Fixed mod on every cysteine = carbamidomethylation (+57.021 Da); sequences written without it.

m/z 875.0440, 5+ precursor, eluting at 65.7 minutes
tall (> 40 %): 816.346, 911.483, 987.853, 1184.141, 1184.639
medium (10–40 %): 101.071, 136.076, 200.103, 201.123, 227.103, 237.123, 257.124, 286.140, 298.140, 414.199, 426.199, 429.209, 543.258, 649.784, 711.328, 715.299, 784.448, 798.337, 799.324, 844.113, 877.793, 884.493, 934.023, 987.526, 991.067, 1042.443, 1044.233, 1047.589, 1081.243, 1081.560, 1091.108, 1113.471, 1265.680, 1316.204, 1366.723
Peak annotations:
* 784.448 = y13++
* 884.493 = y15++ +AE
* 934.023 = y16++ +V
* 1047.589 = y18++ +NL
* 1091.108 = y19++ +S
* 1184.141 = y21++ +GE
* 1265.680 = y22++ +Y
* 844.113 = y22+++
* 1316.204 = y23++ +T
* 877.793 = y23+++
* 1366.723 = y24++ +T
* 911.483 = y24+++
* 987.526 = y26+++ +DI
* 1044.233 = y28+++ +GL
* 429.209 = b4
* 543.258 = b5 +N
* 715.299 = b7 +GD
* 816.346 = b8 +T
* 1042.443 = b10 +PE
* 1113.471 = b11 +A
* 201.123 = y2-NH3
* 798.337 = b8-H2O
* 799.324 = b8-NH3
* 200.103 = int. AQ
* 227.103 = int. PE
* 257.124 = int. QQ
* 286.140 = int. GLD
* 298.140 = int. PEA
* 414.199 = int. QGLD
* 426.199 = int. PEAQ
* 101.071 = Q immonium
* 136.076 = Y immonium
* 987.853 = y26+++ isotope
* 1184.639 = y21++ isotope
Rank 1: TAQQNGDTPEAQGLDITTYGESNLVAEPQKVNKIEIHYAK, probability 90%
Elemental formula: C189H300N52O67
Matched intensity: 90%
Bonds covered: 17 of 39
Taxon: Homo sapiens
Measured neutral mass: 4370.184 Da

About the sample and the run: The sample was taken from Homo sapiens. Sample conditions: extract: whole proteome; method: triplex SILAC (light/medium/heavy), basic reversed-phase fractionation, Q Exactive; silac mix: light DMSO, medium lenalidomide 1 uM, heavy lenalidomide 10 uM; fraction: 05. The protein sample was treated with trypsin for digestion. Fragmentation technique: HCD.